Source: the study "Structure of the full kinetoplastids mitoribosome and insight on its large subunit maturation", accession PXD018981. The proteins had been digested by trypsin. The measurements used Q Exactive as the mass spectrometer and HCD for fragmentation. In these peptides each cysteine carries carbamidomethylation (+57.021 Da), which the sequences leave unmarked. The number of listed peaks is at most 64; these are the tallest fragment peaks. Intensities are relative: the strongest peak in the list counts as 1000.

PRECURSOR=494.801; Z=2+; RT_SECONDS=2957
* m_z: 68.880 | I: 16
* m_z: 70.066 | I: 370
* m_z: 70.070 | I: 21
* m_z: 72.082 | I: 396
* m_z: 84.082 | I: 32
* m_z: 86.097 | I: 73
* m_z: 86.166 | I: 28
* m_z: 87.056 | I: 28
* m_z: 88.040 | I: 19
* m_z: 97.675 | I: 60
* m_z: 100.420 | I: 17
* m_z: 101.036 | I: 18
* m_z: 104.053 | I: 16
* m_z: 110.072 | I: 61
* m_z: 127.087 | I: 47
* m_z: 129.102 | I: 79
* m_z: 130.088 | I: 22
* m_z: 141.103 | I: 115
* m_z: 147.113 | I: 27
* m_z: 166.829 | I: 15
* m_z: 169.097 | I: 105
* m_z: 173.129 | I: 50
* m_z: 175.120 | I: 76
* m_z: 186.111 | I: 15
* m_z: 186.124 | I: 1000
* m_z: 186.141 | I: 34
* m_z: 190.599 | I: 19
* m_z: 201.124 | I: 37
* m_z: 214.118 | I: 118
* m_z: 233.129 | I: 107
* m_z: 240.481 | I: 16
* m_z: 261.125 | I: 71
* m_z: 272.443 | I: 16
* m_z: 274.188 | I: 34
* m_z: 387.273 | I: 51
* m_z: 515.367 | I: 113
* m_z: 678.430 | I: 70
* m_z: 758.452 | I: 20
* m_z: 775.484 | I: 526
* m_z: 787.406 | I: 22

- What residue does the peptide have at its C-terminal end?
  Arginine, i.e. R.

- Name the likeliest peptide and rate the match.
  NVPYKIVR
Certainty: 99%

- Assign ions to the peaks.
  {"70.066": "Imm-P", "72.082": "Imm-V", "84.082": "Imm-K-NH3", "86.097": "Imm-L/I", "87.056": "a1", "175.120": "y1", "186.124": "a2", "214.118": "b2", "233.129": "PY-CO internal", "261.125": "PY internal", "274.188": "y2", "387.273": "y3", "515.367": "y4", "678.430": "y5", "758.452": "y6-NH3", "775.484": "y6"}